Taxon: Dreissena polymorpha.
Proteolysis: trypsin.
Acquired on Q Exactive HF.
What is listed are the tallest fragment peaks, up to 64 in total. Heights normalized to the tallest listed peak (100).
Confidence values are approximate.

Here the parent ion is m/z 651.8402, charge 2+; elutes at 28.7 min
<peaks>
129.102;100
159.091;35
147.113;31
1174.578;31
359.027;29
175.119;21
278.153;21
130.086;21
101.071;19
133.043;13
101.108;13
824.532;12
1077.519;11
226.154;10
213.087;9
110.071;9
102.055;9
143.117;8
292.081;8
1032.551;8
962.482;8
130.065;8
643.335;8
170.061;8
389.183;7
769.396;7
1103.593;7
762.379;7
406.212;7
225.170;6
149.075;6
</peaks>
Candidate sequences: {"KPDSIEVQQMK": "secure"}
Calculated mass: 1301.6649 Da
Explained intensity: 62%
Backbone bonds with an ion: 8 of 10
Protein match: FERM domain-containing protein (DPMN_055454, A0A9D4CQT9)
Location: 296-306
Organism: Dreissena polymorpha
Observed mass: 1301.666 Da
Residues the ladder does not order: S4-I5, E6-V7
Marked peaks: 101.071 Imm-Q; 101.108 a1; 102.055 Imm-E; 129.102 y1-18; 130.086 y1-17; 147.113 y1; 226.154 b2; 278.153 y2; 389.183 y3-17; 406.212 y3; 643.335 precursor-17(2+); 762.379 y6; 769.396 b7; 962.482 y8; 1077.519 y9; 1174.578 y10